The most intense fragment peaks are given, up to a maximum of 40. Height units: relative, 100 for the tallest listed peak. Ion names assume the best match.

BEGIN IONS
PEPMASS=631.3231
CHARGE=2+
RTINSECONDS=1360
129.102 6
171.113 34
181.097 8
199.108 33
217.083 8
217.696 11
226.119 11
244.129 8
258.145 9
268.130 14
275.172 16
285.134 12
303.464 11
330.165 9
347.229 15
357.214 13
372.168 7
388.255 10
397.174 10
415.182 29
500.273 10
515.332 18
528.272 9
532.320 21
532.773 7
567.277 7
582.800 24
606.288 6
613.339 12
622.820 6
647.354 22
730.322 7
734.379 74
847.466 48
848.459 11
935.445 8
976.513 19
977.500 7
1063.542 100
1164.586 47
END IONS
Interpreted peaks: y4 532.320, y5 +D 647.354, y6 +S 734.379, y7 +L 847.466, y8 +E 976.513, y9 +S 1063.542, y10 +T 1164.586, y10^2+ 582.800, b2 +PT 199.108, b4 +SE 415.182, b5 +L 528.272, b7 +SD 730.322, y1-H2O 129.102, b2-H2O 181.097, b3-H2O 268.130, b4-H2O 397.174, a2 171.113, a3 258.145, a5 500.273, p-NH3^2+ 622.820, internal SE 217.083, internal SEL 330.165
Call: PTSELSDTQRK (0.99)
PTMs: none
Calculated mass: 1260.6310 Da
Share of listed intensity explained: 74%
Bonds covered: 7 of 10
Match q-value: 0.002
Source protein: Proteasome subunit alpha type-1 (Prosalpha6, P12881)
Species: Drosophila melanogaster
Measured neutral mass: 1260.632 Da

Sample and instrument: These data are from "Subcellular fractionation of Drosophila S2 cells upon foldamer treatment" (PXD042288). Sample organism: Drosophila melanogaster. Conditions of this sample: material: cultured cells; medium: Schneider's Drosophila medium; time: 48 h. The proteins underwent trypsin digestion. Acquired on Q Exactive HF with HCD.